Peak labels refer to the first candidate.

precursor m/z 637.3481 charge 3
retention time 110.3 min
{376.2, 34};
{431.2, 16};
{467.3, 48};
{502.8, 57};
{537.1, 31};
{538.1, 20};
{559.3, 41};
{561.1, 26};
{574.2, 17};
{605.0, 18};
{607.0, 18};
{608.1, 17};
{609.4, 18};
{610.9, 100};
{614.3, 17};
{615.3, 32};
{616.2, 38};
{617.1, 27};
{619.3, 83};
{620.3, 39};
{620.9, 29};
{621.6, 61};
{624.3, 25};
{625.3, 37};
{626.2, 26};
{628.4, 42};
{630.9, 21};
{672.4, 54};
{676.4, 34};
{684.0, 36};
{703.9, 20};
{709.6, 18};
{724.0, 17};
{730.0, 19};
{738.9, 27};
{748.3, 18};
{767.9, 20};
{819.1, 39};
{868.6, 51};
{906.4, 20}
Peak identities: 559.3 (y4) | 672.4 (y5) | 906.4 (y7) | 684.0 (y11++) | 502.8 (b7++) | 676.4 (b10++) | 819.1 (b12++) | 868.6 (b13++) | 610.9 (b9-H2O++)
Likeliest peptide: (+229.16)-SLNNQFASFIDK(+42.01)VR
Confidence: very likely, 90%
Modifications: a TMT 6/10/11-plex tag on the N-terminus and acetylation on K12
Calculated mass: 1909.0261 Da
Intensity explained: 33%
Cleavages seen: 6 of 13
Protein's organism: Homo sapiens
Neutral mass: 1909.022 Da
Order taken from the database: S1-N3, N4-A7, S8-F9, D11-K12

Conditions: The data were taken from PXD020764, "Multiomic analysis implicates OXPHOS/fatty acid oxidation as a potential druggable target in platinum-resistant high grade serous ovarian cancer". The sample comes from Homo sapiens. Recorded for this sample: material: cells; health: high grade serous ovarian cancer; extract: acetyl-lysine peptide enrichment (acetylome); multiplexed conditions: cell line pairs (platinum-sensitive and resistant), carboplatin 8 h, 24 h or vehicle, plus bridge channel. Protein digestion was performed with trypsin. MS instrument: Orbitrap Fusion | fragmentation: CID. MS2 resolution: low (0.5 m/z tolerance).